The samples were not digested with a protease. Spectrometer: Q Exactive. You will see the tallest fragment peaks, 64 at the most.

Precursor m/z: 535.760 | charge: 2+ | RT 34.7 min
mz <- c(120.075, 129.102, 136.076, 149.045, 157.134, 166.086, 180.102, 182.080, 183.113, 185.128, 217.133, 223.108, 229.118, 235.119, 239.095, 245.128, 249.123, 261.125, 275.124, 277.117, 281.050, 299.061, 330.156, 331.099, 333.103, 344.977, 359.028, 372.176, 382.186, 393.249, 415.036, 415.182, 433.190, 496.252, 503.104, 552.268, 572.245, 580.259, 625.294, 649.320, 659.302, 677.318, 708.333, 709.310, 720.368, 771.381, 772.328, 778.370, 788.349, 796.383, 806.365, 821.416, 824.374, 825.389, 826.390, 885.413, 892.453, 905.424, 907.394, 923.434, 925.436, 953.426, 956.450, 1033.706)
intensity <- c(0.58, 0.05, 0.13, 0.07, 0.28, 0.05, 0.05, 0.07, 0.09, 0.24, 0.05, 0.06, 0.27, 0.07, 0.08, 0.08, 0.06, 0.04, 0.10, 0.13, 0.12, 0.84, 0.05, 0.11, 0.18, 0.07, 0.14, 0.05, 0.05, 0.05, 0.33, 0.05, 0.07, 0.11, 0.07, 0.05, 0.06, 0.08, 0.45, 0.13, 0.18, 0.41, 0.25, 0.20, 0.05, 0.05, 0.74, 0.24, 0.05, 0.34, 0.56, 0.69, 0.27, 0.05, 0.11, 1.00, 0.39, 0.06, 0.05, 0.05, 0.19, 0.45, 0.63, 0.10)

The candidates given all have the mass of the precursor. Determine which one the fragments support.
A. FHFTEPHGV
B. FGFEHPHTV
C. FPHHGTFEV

C

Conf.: secure, 99%
Identified fragments: y5 (552.268) | y7 +HH (826.390) | y8 +P (923.434) | b2 +FP (245.128) | b3 +H (382.186) | b6 +HGT (677.318) | b7 +F (824.374) | b8 +E (953.426) | y2-H2O (229.118) | y8-H2O (905.424) | b6-H2O (659.302) | b6-H2O(2+) (330.156) | b7-H2O (806.365) | a2 (217.133) | a6 (649.320) | a7 (796.383) | a8 (925.436) | internal PHH (372.176)